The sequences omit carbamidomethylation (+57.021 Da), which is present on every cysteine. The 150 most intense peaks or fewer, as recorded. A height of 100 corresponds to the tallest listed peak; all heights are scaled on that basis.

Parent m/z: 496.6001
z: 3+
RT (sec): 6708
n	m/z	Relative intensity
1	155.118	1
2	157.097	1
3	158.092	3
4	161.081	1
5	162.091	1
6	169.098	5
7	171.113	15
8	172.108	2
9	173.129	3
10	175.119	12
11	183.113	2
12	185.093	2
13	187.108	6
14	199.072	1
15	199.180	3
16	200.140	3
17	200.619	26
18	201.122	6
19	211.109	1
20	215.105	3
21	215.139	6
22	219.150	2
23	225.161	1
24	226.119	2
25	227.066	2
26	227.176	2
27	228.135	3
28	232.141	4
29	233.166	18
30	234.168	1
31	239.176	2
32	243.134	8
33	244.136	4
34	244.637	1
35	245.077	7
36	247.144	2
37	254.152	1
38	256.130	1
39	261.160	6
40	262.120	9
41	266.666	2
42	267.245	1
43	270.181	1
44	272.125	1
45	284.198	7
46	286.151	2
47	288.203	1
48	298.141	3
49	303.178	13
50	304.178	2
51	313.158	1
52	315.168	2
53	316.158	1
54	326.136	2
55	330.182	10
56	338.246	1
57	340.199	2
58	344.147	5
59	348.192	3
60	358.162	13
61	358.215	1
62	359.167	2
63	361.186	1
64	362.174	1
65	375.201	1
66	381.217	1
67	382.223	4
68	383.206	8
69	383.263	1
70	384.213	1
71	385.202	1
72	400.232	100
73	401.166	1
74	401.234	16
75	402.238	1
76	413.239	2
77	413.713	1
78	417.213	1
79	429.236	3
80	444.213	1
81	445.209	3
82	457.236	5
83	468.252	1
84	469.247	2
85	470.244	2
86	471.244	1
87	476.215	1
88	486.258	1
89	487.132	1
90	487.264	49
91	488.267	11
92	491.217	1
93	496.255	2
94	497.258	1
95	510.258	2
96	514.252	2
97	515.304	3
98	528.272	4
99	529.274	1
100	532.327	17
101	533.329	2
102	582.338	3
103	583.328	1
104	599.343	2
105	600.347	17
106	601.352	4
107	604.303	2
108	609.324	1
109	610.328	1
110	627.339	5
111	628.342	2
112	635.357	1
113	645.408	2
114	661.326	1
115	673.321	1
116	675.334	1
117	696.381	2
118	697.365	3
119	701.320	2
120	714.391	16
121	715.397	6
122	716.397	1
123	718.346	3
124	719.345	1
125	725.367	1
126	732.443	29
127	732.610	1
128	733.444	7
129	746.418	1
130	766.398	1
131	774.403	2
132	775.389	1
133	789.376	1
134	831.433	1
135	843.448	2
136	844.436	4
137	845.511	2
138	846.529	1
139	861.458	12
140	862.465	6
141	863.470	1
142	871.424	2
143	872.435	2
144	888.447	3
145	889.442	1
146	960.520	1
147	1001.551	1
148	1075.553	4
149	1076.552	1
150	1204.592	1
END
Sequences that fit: {"GLLEDVFNLSPAGR": "99%"}
Elemental formula: C66H106N18O21; Precursor error: +0.3 ppm; Matched intensity: 72%; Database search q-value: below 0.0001; Measured neutral mass: 1486.778 Da
Fragment ions: 400.23 -> y4; 487.26 -> y5; 200.62 -> y4++; 600.35 -> y6; 714.39 -> y7; 401.23 -> y4 13C; 171.11 -> b2; 358.16 -> internal LED; 303.18 -> y3; 175.12 -> y1; 861.46 -> y8; 488.27 -> y5 13C; 262.12 -> internal FN; 243.13 -> internal LE; 383.21 -> y4-NH3; 245.08 -> internal ED; 284.20 -> b3; 187.11 -> internal DV-CO; 715.40 -> y7 13C; 201.12 -> internal LS; 215.14 -> internal LE-CO; 862.47 -> y8 13C; 627.34 -> b6; 344.15 -> internal EDV; 169.10 -> internal PA; 601.35 -> y6 13C; 382.22 -> y4-H2O; 232.14 -> y2; 1075.55 -> y10; 528.27 -> b5; 844.44 -> y8-NH3; 200.14 -> internal NL-CO; 158.09 -> y1-NH3; 199.18 -> internal LL-CO; 697.37 -> y7-NH3; 215.11 -> internal DV; 582.34 -> y6-H2O; 888.45 -> b8; 173.13 -> internal LS-CO; 228.14 -> internal NL; 286.15 -> y3-NH3; 628.34 -> b6 13C; 599.34 -> a6; 227.07 -> internal ED-H2O; 774.40 -> b7; 510.26 -> b5-H2O; 326.14 -> internal EDV-H2O; 226.12 -> internal PAG; 183.11 -> internal LS-H2O; 247.14 -> internal VF; 185.09 -> internal SP; 219.15 -> internal VF-CO; 227.18 -> internal LL; 843.45 -> y8-H2O; 359.17 -> internal LED 13C; 696.38 -> y7-H2O; 872.44 -> b8-NH3 13C; 871.42 -> b8-NH3; 413.24 -> b4; 315.17 -> internal NLS; 362.17 -> internal DVF; 375.20 -> internal FNL; 960.52 -> y9; 256.13 -> internal SPA; 361.19 -> internal VFN; 157.10 -> internal SP-CO; 609.32 -> b6-H2O; 1076.55 -> y10 13C; 476.22 -> internal DVFN; 491.22 -> internal EDVF; 471.24 -> internal LLED; 1204.59 -> y11; 889.44 -> b8 13C; 863.47 -> y8 13C2; 716.40 -> y7 13C2; 402.24 -> y4 13C2; 529.27 -> b5 13C

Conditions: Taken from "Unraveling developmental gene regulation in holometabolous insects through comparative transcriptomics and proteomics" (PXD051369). Species sampled: Bombyx mori. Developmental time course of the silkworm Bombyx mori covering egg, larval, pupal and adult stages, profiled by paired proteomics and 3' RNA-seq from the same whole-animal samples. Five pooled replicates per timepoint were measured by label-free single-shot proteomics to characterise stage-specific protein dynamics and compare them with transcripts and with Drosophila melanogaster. The sample: material: whole animal; time: pupa, day 3 post-pupation; stage: pupa. The protein sample was treated with trypsin for digestion. MS/MS on Orbitrap Exploris 480, fragmentation by HCD.